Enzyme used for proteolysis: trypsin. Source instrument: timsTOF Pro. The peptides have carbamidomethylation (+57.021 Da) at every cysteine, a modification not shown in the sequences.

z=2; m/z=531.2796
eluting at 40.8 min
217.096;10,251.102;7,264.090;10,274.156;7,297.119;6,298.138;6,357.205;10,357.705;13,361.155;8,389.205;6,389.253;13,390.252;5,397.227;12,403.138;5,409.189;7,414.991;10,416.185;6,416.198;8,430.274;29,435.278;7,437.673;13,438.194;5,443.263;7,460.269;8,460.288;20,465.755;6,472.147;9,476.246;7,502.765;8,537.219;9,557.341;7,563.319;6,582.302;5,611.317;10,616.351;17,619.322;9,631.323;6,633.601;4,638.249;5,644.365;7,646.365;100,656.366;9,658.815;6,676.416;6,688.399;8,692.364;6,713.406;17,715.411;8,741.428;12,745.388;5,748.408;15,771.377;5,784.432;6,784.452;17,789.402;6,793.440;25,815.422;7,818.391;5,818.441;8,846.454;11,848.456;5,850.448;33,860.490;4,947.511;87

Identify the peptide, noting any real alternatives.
{"GGPGFWALTR": "99%"}

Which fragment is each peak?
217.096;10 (n/a),251.102;7 (n/a),264.090;10 (n/a),274.156;7 (n/a),297.119;6 (n/a),298.138;6 (n/a),357.205;10 (n/a),357.705;13 (n/a),361.155;8 (n/a),389.205;6 (n/a),389.253;13 (y3),390.252;5 (n/a),397.227;12 (y6^2),403.138;5 (n/a),409.189;7 (n/a),414.991;10 (n/a),416.185;6 (n/a),416.198;8 (b5),430.274;29 (n/a),435.278;7 (n/a),437.673;13 (n/a),438.194;5 (n/a),443.263;7 (y4-17),460.269;8 (n/a),460.288;20 (y4),465.755;6 (n/a),472.147;9 (n/a),476.246;7 (n/a),502.765;8 (y9^2),537.219;9 (n/a),557.341;7 (n/a),563.319;6 (n/a),582.302;5 (n/a),611.317;10 (n/a),616.351;17 (n/a),619.322;9 (n/a),631.323;6 (n/a),633.601;4 (n/a),638.249;5 (n/a),644.365;7 (n/a),646.365;100 (y5),656.366;9 (n/a),658.815;6 (n/a),676.416;6 (n/a),688.399;8 (n/a),692.364;6 (n/a),713.406;17 (n/a),715.411;8 (n/a),741.428;12 (n/a),745.388;5 (n/a),748.408;15 (n/a),771.377;5 (n/a),784.432;6 (n/a),784.452;17 (n/a),789.402;6 (n/a),793.440;25 (y6),815.422;7 (n/a),818.391;5 (n/a),818.441;8 (n/a),846.454;11 (n/a),848.456;5 (n/a),850.448;33 (y7),860.490;4 (n/a),947.511;87 (y8)

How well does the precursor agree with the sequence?
Theoretical m/z 531.2800; mass error -0.7 ppm.

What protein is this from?
Cytochrome P450 CypX (CCNA_00995, A0A0H3C733), residues 61 to 70.